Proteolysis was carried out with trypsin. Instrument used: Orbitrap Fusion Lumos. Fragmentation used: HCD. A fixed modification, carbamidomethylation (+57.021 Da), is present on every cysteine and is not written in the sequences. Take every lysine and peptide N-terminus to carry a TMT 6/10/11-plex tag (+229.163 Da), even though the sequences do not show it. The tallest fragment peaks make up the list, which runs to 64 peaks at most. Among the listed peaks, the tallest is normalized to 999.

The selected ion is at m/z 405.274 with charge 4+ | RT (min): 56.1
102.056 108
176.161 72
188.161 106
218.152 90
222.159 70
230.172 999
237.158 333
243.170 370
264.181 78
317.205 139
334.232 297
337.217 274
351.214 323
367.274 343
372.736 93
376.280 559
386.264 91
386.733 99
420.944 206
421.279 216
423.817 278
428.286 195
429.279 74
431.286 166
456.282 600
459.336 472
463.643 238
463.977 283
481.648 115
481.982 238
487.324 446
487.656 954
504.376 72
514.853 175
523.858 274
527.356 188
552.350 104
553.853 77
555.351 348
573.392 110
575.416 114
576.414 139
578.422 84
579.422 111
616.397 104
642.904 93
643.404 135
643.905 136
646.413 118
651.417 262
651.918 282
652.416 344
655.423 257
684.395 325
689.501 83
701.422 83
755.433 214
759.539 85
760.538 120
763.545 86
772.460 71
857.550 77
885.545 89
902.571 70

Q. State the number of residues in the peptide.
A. 8 residues.

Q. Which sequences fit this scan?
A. SRVEAIKK
Confidence: very strong, 99%
Other possibilities: none in contention

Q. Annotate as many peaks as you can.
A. 102.056 -> imm E | 230.172 -> tag ion | 237.158 -> b2++ | 317.205 -> b1+ | 351.214 -> b4++ | 367.274 -> y2++ | 376.280 -> y1+ | 386.733 -> b5++ | 423.817 -> y3++ | 456.282 -> b2-NH3+ | 459.336 -> y4++ | 514.853 -> y5-H2O++ | 523.858 -> y5++ | 555.351 -> b3-NH3+ | 573.392 -> y6++ | 684.395 -> b4-NH3+ | 701.422 -> b4+ | 755.433 -> b5-NH3+ | 772.460 -> b5+ | 857.550 -> a6+ | 885.545 -> b6+

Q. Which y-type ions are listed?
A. y1, y2, y3, y4, y5 and y6.